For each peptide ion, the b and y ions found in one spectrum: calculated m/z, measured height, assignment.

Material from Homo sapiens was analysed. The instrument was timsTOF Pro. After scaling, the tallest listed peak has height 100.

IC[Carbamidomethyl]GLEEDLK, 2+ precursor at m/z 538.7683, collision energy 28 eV
260.1969 : 72 y2
504.2664 : 59 y4
573.2701 : 63 b5
633.3090 : 43 y5
746.3931 : 75 y6
803.4146 : 100 y7
817.3397 : 41 b7
963.4452 : 58 y8

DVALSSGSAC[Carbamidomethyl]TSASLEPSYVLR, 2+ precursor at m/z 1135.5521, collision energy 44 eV
486.2558 : 100 b5
573.2878 : 74 b6
717.3414 : 41 b8
734.4196 : 96 y6
863.4622 : 64 y7
1049.4568 : 32 b11
1063.5782 : 40 y9
1134.6154 : 88 y10
1136.4888 : 93 b12

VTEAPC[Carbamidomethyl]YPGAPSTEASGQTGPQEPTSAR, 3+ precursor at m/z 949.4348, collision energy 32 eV
246.1561 : 36 y2
330.1660 : 25 b3
333.1881 : 27 y3
401.2031 : 56 b4
434.2358 : 36 y4
443.2249 : 26 y8(2+)
471.7356 : 100 y9(2+)
498.2558 : 17 b5
522.2595 : 33 y10(2+)
531.2885 : 88 y5
586.2888 : 24 y11(2+)
614.7994 : 37 y12(2+)
658.2865 : 47 b6
658.3155 : 39 y13(2+)
660.3311 : 26 y6
693.8340 : 20 y14(2+)
758.3553 : 26 y15(2+)
788.3897 : 19 y7
821.3498 : 60 b7
885.4424 : 56 y8
900.9216 : 17 y18(2+)
918.4026 : 14 b8
942.4639 : 38 y9
964.9509 : 35 y20(2+)
975.4241 : 15 b9
1013.4772 : 17 y21(2+)
1043.5116 : 49 y10
1046.4612 : 19 b10
1095.0089 : 22 y22(2+)
1223.5507 : 32 y24(2+)
1228.5917 : 25 y12
1315.6237 : 15 y13

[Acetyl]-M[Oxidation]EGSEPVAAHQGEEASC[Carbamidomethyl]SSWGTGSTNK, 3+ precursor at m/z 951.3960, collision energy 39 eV
319.0958 : 82 b2
376.1173 : 57 b3
463.1493 : 46 b4
506.2569 : 42 y5
592.1919 : 56 b5
592.7537 : 91 y11(2+)
607.3046 : 6 y6
664.3260 : 27 y7
691.2881 : 96 b13(2+)
755.8094 : 40 b14(2+)
791.3279 : 27 b15(2+)
829.3416 : 47 y16(2+)
850.4053 : 97 y8
859.3502 : 30 b8
930.3873 : 45 b9
937.4374 : 77 y9
961.9003 : 57 y18(2+)
1024.4694 : 40 y10
1032.9374 : 95 y20(2+)
1130.9980 : 52 y22(2+)
1195.5048 : 61 b11
1195.5193 : 44 y23(2+)
1267.5460 : 76 y25(2+)
1271.5321 : 72 y12
1332.0674 : 100 y26(2+)